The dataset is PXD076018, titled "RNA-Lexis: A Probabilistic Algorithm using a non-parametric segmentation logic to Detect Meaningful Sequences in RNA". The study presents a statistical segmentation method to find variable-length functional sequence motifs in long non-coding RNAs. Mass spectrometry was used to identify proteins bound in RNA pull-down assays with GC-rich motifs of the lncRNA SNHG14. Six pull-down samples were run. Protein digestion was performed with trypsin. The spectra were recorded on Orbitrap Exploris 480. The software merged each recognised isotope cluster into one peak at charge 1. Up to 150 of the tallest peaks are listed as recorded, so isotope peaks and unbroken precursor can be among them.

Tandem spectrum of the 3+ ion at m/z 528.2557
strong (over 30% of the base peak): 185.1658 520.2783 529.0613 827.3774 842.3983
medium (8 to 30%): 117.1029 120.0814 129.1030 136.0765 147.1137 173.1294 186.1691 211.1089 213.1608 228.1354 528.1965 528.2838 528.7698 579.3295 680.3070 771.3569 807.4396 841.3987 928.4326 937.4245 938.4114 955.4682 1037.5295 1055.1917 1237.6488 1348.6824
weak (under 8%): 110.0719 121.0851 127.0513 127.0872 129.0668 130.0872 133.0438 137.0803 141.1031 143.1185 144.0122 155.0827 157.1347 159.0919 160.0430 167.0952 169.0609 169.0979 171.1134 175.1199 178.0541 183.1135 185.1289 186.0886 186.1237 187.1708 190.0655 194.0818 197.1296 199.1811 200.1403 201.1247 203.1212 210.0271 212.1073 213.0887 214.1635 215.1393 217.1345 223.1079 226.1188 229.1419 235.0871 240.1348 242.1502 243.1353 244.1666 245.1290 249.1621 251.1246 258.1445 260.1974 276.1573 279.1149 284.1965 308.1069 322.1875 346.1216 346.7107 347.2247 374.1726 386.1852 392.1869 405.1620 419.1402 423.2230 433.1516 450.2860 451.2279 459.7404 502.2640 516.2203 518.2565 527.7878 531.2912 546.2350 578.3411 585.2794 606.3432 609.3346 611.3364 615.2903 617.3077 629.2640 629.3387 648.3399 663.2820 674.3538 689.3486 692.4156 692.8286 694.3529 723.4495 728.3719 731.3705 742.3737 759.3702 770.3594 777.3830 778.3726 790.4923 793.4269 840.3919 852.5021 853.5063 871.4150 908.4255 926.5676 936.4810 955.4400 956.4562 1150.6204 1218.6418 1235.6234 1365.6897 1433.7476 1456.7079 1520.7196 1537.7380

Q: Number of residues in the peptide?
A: Length: 12 residues.

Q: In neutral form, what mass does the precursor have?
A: With 1.00728 as the proton mass, (m/z − 1.00728) × 3 = 1581.745 Da.

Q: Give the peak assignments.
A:
F immonium	120.0814
F immonium M+1	121.0851
y1-H2O	129.1030
y1-NH3	130.0872
C(cam) immonium	133.0438
y1	147.1137
a1	190.0655
y3-NH3^2	217.1345
b2	346.1216
y5^2	346.7107
a3	405.1620
b3	433.1516
y3	450.2860
y7-H2O^2	459.7404
b4	546.2350
y4	579.3295
b5-H2O	629.2640
y11-H2O^2	674.3538
y5	692.4156
y6	807.4396
y7	936.4810
y8	1037.5295
y9	1150.6204
y10	1237.6488
y11-NH3	1348.6824
y11	1365.6897

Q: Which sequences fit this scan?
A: [Carbamidomethyl]-C[Carbamidomethyl]QSLTEDLEFRK
Posterior probability: 0.85
Also possible: none close

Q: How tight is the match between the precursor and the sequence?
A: By calculation the m/z is 528.2558, which means an error of -0.3 ppm.